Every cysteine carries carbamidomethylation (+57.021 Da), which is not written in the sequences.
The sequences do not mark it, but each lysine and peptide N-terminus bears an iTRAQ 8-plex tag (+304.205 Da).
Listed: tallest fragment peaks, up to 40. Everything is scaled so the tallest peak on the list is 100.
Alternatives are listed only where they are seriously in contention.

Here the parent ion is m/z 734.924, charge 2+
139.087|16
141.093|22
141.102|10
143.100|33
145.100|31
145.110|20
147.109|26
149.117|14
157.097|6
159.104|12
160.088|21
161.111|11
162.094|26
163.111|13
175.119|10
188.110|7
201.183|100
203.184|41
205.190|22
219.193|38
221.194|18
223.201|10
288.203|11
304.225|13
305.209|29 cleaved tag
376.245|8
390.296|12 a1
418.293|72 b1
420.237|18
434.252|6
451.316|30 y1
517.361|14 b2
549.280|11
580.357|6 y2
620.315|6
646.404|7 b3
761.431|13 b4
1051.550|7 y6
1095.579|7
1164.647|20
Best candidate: LVEDQEK
Assignment confidence: 0.99
Modifications: only the fixed ones; Chemical formula: C50[13C]14H109N15[15N]2O21; Calculated mass: 1467.8394 Da; Share of listed intensity explained: 24%; Cleavages seen: 6 of 6; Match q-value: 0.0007; Species: Homo sapiens; Observed mass: 1467.833 Da; Residues the ladder does not order: none

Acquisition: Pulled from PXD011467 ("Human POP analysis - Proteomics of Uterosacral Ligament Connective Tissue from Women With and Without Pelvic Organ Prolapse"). The sample derives from Homo sapiens. Recorded for this sample: material: uterosacral ligament connective tissue. Peptides were generated by digestion with trypsin. Tandem mass spectra were obtained on Q Exactive.